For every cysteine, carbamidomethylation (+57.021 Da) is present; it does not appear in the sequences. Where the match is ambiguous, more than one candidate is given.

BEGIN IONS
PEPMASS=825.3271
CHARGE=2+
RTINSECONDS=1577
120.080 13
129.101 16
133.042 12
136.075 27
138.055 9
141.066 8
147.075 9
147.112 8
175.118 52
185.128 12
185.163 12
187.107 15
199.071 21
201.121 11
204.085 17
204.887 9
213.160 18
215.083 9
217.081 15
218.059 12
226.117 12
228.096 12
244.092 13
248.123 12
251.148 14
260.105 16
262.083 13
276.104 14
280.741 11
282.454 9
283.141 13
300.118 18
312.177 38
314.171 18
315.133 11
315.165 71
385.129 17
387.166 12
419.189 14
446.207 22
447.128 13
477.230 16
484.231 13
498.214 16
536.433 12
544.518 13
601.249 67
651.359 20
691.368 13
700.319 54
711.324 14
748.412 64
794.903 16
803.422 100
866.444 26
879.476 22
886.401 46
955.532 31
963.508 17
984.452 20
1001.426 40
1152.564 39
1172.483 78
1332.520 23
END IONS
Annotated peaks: 175.12 = y1 +R; 312.18 = y2 +H; 601.25 = y4 +CE; 700.32 = y5 +V; 886.40 = y6 +W; 1001.43 = y7 +D; 1172.48 = y9 +GN; 1332.52 = y10 +C; 217.08 = b2 +DT; 199.07 = b2-H2O; 300.12 = b3-H2O; 447.13 = int CGND; 133.04 = imm. C(cam)
Likeliest peptide: DTTCGNDWVCEHR, 99%
Mass error: +2.3 ppm | Termini: one end was not made by the enzyme

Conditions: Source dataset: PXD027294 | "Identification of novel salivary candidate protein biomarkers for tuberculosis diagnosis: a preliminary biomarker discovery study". Biological source: Homo sapiens. Sample details: material: saliva. Enzymatic digestion was performed using trypsin. Fragmentation by HCD; spectra measured on Q Exactive.